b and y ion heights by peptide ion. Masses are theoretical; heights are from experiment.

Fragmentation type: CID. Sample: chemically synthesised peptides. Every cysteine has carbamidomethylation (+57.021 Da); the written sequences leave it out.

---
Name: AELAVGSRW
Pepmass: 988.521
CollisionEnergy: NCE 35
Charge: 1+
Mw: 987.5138
mz_values: [314.171, 385.208, 448.230, 484.277, 505.252, 541.298, 604.320, 675.357, 784.431, 788.441]
intensity_values: [2, 5, 1, 3, 3, 2, 3, 3, 28, 100]
ion: ["b3", "b4", "y3", "b5", "y4", "b6", "y5", "y6", "b8", "y7"]

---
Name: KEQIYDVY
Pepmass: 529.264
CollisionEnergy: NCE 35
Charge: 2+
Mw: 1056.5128
mz_values: [182.081, 281.150, 386.203, 389.193, 396.177, 438.727, 499.287, 559.240, 662.351, 672.324, 777.378, 800.383, 876.446]
intensity_values: [35, 5, 3, 2, 8, 19, 15, 12, 18, 3, 17, 1, 100]
ion: ["y1", "y2", "b3", "b6²⁺", "y3", "b7²⁺", "b4", "y4", "b5", "y5", "b6", "y6", "b7"]

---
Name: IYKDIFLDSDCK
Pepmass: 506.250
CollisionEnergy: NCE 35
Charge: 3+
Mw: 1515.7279
mz_values: [255.105, 277.155, 307.143, 312.618, 369.160, 390.718, 405.250, 422.170, 442.695, 447.260, 499.237, 509.202, 520.277, 548.290, 605.803, 620.798, 624.229, 633.361, 685.818, 702.329, 737.313, 780.429, 893.513]
intensity_values: [3, 10, 23, 6, 27, 27, 2, 8, 8, 45, 4, 3, 2, 5, 26, 58, 100, 10, 1, 46, 30, 49, 7]
ion: ["y4²⁺", "b2", "y2", "y5²⁺", "y6²⁺", "b6²⁺", "b3", "y3", "y7²⁺", "b7²⁺", "y8²⁺", "y4", "b4", "b9²⁺", "b10²⁺", "y10²⁺", "y5", "b5", "b11²⁺", "y11²⁺", "y6", "b6", "b7"]

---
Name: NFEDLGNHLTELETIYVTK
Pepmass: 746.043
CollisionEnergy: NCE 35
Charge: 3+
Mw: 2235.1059
mz_values: [248.160, 262.119, 347.229, 391.161, 464.201, 483.779, 506.188, 510.292, 520.743, 548.300, 571.267, 598.824, 619.272, 623.376, 635.789, 676.294, 692.331, 723.896, 724.424, 756.852, 780.917, 790.337, 807.376, 809.428, 853.467, 863.918, 865.970, 923.483, 927.396, 945.449, 966.551, 988.005, 994.984, 1040.480, 1045.507, 1061.539, 1095.593, 1141.527, 1196.641, 1270.570]
intensity_values: [3, 7, 6, 7, 2, 3, 6, 27, 2, 1, 13, 2, 7, 15, 19, 2, 26, 2, 38, 6, 4, 3, 21, 21, 28, 15, 16, 30, 3, 13, 13, 100, 12, 3, 6, 2, 11, 3, 4, 5]
ion: ["y2", "b2", "y3", "b3", "b8²⁺", "y8²⁺", "b4", "y4", "b9²⁺", "y9²⁺", "b10²⁺", "y10²⁺", "b5", "y5", "b11²⁺", "b6", "b12²⁺", "y12²⁺", "y6", "b13²⁺", "y13²⁺", "b7", "b14²⁺", "y14²⁺", "y7", "b15²⁺", "y15²⁺", "y16²⁺", "b8", "b16²⁺", "y8", "y17²⁺", "b17²⁺", "b9", "b18²⁺", "y18²⁺", "y9", "b10", "y10", "b11"]

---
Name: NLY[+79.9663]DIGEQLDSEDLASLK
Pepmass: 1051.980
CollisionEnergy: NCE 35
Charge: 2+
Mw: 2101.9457
mz_values: [347.229, 418.266, 471.164, 531.350, 586.191, 646.377, 699.275, 756.296, 759.388, 775.420, 816.902, 862.452, 885.339, 938.417, 977.479, 994.959, 1013.398, 1090.563, 1126.482, 1218.621, 1241.509, 1328.541, 1347.664, 1404.685, 1457.583, 1517.769, 1572.610, 1632.796, 1685.694, 1756.731, 1843.763, 1875.826, 1956.847]
intensity_values: [9, 5, 5, 5, 20, 8, 33, 6, 4, 5, 1, 25, 14, 17, 35, 14, 21, 34, 16, 29, 10, 4, 14, 100, 5, 19, 5, 12, 6, 9, 3, 3, 2]
ion: ["y3", "y4", "b3", "y5", "b4", "y6", "b5", "b6", "y14²⁺", "y7", "y15²⁺", "y8", "b7", "y16²⁺", "y9", "y17²⁺", "b8", "y10", "b9", "y11", "b10", "b11", "y12", "y13", "b12", "y14", "b13", "y15", "b14", "b15", "b16", "y16", "b17"]

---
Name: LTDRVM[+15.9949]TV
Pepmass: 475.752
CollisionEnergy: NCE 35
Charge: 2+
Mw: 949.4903
mz_values: [215.139, 219.134, 311.173, 330.166, 366.169, 368.687, 417.213, 419.210, 465.238, 486.267, 585.336, 621.339, 732.371, 736.366, 833.419, 837.413]
intensity_values: [20, 28, 1, 4, 15, 4, 100, 7, 5, 5, 16, 3, 49, 27, 18, 7]
ion: ["b2", "y2", "y5²⁺", "b3", "y3", "y6²⁺", "b7²⁺", "y7²⁺", "y4", "b4", "b5", "y5", "b6", "y6", "b7", "y7"]

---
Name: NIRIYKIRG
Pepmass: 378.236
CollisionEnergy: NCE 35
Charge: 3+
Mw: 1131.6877
mz_values: [228.134, 232.140, 237.163, 318.695, 345.224, 384.235, 453.288, 473.319, 497.319, 509.830, 636.383, 660.383]
intensity_values: [12, 4, 4, 12, 77, 8, 100, 42, 19, 42, 8, 15]
ion: ["b2", "y2", "y4²⁺", "y5²⁺", "y3", "b3", "y7²⁺", "y4", "b4", "y8²⁺", "y5", "b5"]

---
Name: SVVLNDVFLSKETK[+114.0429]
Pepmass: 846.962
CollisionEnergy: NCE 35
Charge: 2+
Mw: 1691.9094
mz_values: [261.156, 286.176, 362.203, 399.260, 491.246, 513.303, 590.814, 619.341, 628.330, 647.836, 666.364, 704.378, 706.373, 716.888, 727.398, 753.912, 803.446, 819.457, 874.467, 966.525, 987.551, 1065.594, 1074.583, 1180.621, 1202.678, 1294.664, 1331.721, 1407.748, 1432.768, 1506.816]
intensity_values: [13, 10, 22, 6, 6, 4, 2, 38, 11, 7, 2, 16, 89, 2, 9, 34, 5, 61, 7, 100, 8, 29, 6, 23, 5, 34, 23, 12, 36, 2]
ion: ["y1", "b3", "y2", "b4", "y3", "b5", "y9²⁺", "y4", "b6", "y10²⁺", "b12²⁺", "y11²⁺", "y5", "b13²⁺", "b7", "y12²⁺", "y13²⁺", "y6", "b8", "y7", "b9", "y8", "b10", "y9", "b11", "y10", "b12", "y11", "b13", "y12"]

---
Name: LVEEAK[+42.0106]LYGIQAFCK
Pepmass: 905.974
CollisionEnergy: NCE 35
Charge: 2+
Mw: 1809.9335
mz_values: [307.143, 342.202, 454.212, 471.245, 525.249, 542.282, 579.824, 635.337, 653.308, 670.855, 712.388, 735.376, 752.906, 766.392, 799.898, 823.413, 825.472, 832.921, 849.432, 986.476, 988.535, 1045.556, 1099.560, 1158.641, 1269.666, 1286.699, 1340.703, 1357.736, 1469.746, 1504.805, 1598.788, 1664.835]
intensity_values: [13, 3, 17, 4, 29, 5, 2, 4, 48, 1, 21, 1, 1, 18, 10, 100, 49, 2, 5, 94, 62, 18, 46, 47, 23, 20, 11, 25, 7, 25, 2, 8]
ion: ["y2", "b3", "y3", "b4", "y4", "b5", "b10²⁺", "y10²⁺", "y5", "y11²⁺", "b6", "y12²⁺", "b13²⁺", "y6", "y13²⁺", "y7", "b7", "b14²⁺", "y14²⁺", "y8", "b8", "b9", "y9", "b10", "y10", "b11", "y11", "b12", "y12", "b13", "y13", "b14"]

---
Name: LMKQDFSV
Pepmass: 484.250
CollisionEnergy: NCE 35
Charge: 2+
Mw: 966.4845
mz_values: [205.118, 245.132, 352.187, 373.227, 382.194, 425.710, 427.707, 467.214, 501.285, 595.272, 616.312, 723.367, 763.381, 850.413, 854.408]
intensity_values: [22, 19, 5, 3, 4, 49, 3, 6, 5, 5, 11, 100, 35, 20, 14]
ion: ["y2", "b2", "y3", "b3", "b6²⁺", "b7²⁺", "y7²⁺", "y4", "b4", "y5", "b5", "y6", "b6", "b7", "y7"]

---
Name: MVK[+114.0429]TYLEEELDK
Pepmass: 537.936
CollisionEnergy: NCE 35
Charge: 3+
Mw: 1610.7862
mz_values: [231.116, 237.131, 252.637, 262.140, 287.655, 317.158, 369.186, 375.224, 381.679, 425.728, 438.221, 473.254, 490.250, 504.266, 519.753, 554.771, 570.277, 574.302, 619.292, 633.309, 675.834, 691.346, 733.348, 737.365, 740.880, 762.352, 850.449, 875.436, 979.492, 1038.499]
intensity_values: [5, 3, 2, 22, 2, 4, 9, 16, 11, 45, 42, 10, 33, 28, 94, 12, 5, 9, 30, 76, 11, 57, 13, 37, 22, 100, 21, 18, 4, 1]
ion: ["b2", "b3²⁺", "y4²⁺", "y2", "b4²⁺", "y5²⁺", "b5²⁺", "y3", "y6²⁺", "b6²⁺", "y7²⁺", "b3", "b7²⁺", "y4", "y8²⁺", "b8²⁺", "y9²⁺", "b4", "b9²⁺", "y5", "b10²⁺", "y10²⁺", "b11²⁺", "b5", "y11²⁺", "y6", "b6", "y7", "b7", "y8"]

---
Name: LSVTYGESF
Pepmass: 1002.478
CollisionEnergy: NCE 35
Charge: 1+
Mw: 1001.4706
mz_values: [300.192, 382.161, 401.239, 439.182, 564.303, 602.246, 621.324, 703.293, 750.367, 802.362, 837.399, 889.394]
intensity_values: [5, 2, 5, 5, 30, 99, 9, 100, 62, 38, 66, 3]
ion: ["b3", "y3", "b4", "y4", "b5", "y5", "b6", "y6", "b7", "y7", "b8", "y8"]

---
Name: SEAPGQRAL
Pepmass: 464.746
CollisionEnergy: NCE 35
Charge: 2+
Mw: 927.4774
mz_values: [203.139, 217.082, 288.119, 321.190, 356.709, 359.240, 385.172, 399.199, 442.193, 487.299, 544.320, 570.252, 641.373, 712.410, 726.353, 797.390]
intensity_values: [1, 46, 44, 61, 89, 5, 3, 13, 2, 2, 7, 2, 100, 31, 2, 2]
ion: ["y2", "b2", "b3", "y6²⁺", "y7²⁺", "y3", "b4", "b8²⁺", "b5", "y4", "y5", "b6", "y6", "y7", "b7", "b8"]

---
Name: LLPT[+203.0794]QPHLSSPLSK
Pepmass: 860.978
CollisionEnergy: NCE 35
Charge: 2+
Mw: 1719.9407
mz_values: [444.282, 531.314, 547.304, 618.346, 628.355, 731.430, 744.409, 747.894, 787.925, 804.436, 965.541, 1093.600, 1103.609, 1190.642, 1277.674, 1494.780]
intensity_values: [4, 2, 1, 4, 1, 5, 1, 100, 3, 5, 26, 4, 2, 3, 2, 4]
ion: ["y4", "y5", "y10²⁺", "y6", "b4", "y7", "b12²⁺", "y12²⁺", "b13²⁺", "y13²⁺", "y9", "y10", "b8", "b9", "b10", "y12"]